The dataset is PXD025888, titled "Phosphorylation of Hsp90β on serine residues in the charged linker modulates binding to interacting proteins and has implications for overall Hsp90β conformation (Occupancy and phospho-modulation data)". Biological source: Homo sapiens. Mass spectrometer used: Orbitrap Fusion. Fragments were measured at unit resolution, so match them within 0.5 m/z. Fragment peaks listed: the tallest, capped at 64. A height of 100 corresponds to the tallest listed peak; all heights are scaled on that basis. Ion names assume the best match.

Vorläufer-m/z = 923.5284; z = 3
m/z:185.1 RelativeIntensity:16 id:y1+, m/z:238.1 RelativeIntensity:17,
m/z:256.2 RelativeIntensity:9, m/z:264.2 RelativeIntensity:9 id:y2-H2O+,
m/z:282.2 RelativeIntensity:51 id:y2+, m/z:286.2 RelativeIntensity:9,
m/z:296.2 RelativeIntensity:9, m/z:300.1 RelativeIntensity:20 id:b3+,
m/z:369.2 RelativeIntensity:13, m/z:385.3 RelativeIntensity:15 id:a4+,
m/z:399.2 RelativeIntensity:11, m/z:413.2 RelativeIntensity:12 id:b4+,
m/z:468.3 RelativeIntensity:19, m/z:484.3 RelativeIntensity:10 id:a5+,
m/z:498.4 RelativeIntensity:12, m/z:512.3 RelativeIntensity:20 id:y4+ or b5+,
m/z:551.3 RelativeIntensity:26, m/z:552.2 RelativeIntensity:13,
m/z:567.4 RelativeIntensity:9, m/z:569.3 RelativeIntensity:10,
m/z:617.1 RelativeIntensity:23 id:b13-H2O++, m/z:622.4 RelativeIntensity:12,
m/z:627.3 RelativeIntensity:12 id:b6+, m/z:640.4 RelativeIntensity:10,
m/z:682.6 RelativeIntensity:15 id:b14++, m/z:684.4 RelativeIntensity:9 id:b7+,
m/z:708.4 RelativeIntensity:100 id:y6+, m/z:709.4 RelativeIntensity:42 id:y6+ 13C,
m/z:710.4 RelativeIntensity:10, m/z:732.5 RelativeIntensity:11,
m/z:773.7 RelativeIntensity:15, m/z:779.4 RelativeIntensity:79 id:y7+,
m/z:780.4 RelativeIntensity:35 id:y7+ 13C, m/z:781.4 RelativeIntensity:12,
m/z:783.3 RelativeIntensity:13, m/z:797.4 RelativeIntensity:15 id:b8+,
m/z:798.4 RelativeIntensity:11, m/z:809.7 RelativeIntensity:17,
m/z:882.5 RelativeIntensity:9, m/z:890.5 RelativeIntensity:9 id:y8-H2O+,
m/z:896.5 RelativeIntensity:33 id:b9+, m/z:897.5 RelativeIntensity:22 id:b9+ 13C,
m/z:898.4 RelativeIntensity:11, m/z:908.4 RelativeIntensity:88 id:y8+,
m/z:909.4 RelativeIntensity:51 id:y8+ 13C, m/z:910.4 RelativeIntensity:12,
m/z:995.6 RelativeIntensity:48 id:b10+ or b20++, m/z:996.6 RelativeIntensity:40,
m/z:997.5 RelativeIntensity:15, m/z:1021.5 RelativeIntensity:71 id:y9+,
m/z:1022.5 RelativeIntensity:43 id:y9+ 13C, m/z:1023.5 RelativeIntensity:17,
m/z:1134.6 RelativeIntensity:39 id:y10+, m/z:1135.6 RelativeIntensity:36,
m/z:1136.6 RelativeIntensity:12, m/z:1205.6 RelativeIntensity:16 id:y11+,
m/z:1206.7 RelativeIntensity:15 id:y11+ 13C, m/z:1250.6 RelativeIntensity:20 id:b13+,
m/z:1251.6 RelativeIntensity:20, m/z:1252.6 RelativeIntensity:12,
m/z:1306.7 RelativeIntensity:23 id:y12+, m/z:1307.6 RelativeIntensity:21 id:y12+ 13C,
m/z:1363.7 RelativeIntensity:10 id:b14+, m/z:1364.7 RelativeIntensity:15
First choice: LGELVDGLVVPSALVTAILEAPVTEPR(+10) (0.99)
PTMs: a heavy SILAC label on R27
Formula: C119[13C]6H212N26[15N]4O39
Calculated monoisotopic mass: 2767.5611 Da
Bonds covered: 17 of 26
Organism: Homo sapiens
Precursor neutral mass: 2767.563 Da
Residues whose order the peaks leave open: L1-E3, V5-D6, V10-A13, P22-E25